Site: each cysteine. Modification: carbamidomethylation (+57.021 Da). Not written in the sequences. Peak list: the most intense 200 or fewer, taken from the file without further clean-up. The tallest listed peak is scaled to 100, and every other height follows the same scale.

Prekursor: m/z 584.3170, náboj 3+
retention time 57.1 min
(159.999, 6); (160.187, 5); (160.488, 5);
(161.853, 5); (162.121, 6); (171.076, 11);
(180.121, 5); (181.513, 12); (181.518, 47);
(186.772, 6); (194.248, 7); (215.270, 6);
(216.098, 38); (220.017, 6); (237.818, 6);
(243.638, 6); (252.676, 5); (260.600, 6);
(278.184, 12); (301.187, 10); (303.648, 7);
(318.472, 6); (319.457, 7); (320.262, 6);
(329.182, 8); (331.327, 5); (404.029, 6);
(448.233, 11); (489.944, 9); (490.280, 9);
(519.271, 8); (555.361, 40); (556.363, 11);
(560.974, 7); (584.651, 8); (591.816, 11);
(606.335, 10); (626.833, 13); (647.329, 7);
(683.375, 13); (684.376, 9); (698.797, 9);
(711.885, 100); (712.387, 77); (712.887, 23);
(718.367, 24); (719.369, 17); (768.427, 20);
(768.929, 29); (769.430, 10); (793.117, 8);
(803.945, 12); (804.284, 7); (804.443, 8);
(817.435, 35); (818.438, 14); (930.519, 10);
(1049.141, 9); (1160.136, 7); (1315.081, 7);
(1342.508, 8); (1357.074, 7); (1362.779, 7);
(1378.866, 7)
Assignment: SGALGLANHLVAQALCR
Confidence: 99%
Could also be: none
Elemental formula: C74H127N25O22S; Calculated mass: 1749.9308 Da; Mass error: -0.9 ppm; Intensity explained: 56%; From protein: Fungal lipase-type domain-containing protein (CHLRE_14g622800v5, A0A2K3CY29); Organism: Chlamydomonas reinhardtii; Measured neutral mass: 1749.929 Da; Order not fixed by the main ion series: S1-G2, A7-H9, L15-R17
Fragment assignments:
- y13 2+, 711.885
- y13 2+ iso1, 712.387
- b3, 216.098
- y7, 817.435
- y14 2+ iso1, 768.929
- y6, 718.367
- y13 2+ iso2, 712.887
- y14 2+, 768.427
- y6 iso1, 719.369
- y7 iso1, 818.438
- y11 2+, 626.833
- y12 2+, 683.375
- y15 2+, 803.945
- y3, 448.233
- y8, 930.519
- y14 2+ iso2, 769.430
- a4, 301.187
- b4, 329.182
- y4, 519.271
- y15 2+ iso1, 804.443
- y5, 647.329

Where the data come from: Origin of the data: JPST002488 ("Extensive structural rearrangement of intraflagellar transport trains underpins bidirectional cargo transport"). Sample species: Chlamydomonas reinhardtii. Digested with trypsin. MS/MS acquired on Orbitrap Eclipse.